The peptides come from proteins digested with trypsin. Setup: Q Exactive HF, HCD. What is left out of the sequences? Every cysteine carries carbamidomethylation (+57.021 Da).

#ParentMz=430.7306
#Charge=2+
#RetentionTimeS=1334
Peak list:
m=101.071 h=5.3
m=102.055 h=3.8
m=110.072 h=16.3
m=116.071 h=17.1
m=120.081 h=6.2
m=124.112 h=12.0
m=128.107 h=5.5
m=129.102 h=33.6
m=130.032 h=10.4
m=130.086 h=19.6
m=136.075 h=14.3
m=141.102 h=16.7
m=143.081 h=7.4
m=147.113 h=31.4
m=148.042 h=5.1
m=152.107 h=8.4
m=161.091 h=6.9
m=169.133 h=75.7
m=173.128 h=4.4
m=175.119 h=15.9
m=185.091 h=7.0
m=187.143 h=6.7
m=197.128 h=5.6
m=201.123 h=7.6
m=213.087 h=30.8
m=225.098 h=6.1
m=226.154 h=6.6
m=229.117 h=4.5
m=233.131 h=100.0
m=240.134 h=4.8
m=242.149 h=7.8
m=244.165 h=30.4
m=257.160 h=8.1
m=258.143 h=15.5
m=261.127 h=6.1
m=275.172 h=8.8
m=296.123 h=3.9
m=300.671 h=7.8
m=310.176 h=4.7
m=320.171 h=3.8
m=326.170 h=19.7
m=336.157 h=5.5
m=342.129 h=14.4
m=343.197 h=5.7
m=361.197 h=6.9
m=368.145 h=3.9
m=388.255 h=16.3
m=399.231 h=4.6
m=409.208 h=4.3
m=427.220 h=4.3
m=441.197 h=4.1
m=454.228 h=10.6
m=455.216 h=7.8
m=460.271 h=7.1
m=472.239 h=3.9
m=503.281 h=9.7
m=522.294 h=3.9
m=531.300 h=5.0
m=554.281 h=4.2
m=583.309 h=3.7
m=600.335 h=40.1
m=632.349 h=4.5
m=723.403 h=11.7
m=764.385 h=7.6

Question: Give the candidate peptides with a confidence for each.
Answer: M(+15.99)IPDLQK
Confidence: 99%
Competing matches: none in contention

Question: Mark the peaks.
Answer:
- y1 +K, 147.113
- y2 +Q, 275.172
- y3 +L, 388.255
- y4 +D, 503.281
- y5 +P, 600.335
- y5 2+, 300.671
- b2 +M(+15.99)I, 261.127
- y1-H2O, 129.102
- y1-NH3, 130.086
- y2-H2O, 257.160
- y2-NH3, 258.143
- y5-NH3, 583.309
- b2-CH4SO, 197.128
- b4-CH4SO, 409.208
- b5-CH4SO, 522.294
- a2, 233.131
- internal IPD, 326.170
- internal PDLQ, 454.228
- imm. Q, 101.071